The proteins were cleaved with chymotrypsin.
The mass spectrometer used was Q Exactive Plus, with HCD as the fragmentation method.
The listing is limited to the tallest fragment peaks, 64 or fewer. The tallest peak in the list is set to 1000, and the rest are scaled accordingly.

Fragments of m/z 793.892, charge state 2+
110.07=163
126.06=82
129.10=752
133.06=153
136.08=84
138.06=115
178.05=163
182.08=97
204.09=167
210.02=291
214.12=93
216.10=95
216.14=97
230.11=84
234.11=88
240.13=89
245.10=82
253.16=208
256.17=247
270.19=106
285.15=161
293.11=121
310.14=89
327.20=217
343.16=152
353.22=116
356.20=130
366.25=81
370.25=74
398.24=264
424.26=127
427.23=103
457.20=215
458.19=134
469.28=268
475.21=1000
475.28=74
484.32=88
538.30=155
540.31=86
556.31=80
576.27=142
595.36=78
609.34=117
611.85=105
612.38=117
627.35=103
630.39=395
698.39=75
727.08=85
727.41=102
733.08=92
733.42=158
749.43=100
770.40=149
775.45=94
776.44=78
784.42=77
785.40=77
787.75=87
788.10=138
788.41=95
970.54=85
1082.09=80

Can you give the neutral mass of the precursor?
Taking the proton mass 1.00728 off the m/z and then multiplying by 2 gives 1585.769 Da.

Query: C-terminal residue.
N, asparagine.

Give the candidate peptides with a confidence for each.
AALAAAASAAQNTPSGTN [99%]

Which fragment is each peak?
y1: 133.06
internal AAA: 214.12
y2-H2O: 216.10
internal AAS: 230.11
y2: 234.11
b3: 256.17
internal AAAA: 285.15
b4: 327.20
internal TPSG: 343.16
a5: 370.25
b5: 398.24
y5-H2O: 457.20
b6: 469.28
y5: 475.21
b7: 540.31
y6: 576.27
b8-H2O: 609.34
b8: 627.35
b9: 698.39

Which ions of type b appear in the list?
b3, b4, b5, b6, b7, b8 and b9.

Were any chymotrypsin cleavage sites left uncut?
Cleavage was missed after L3, for a total of 1.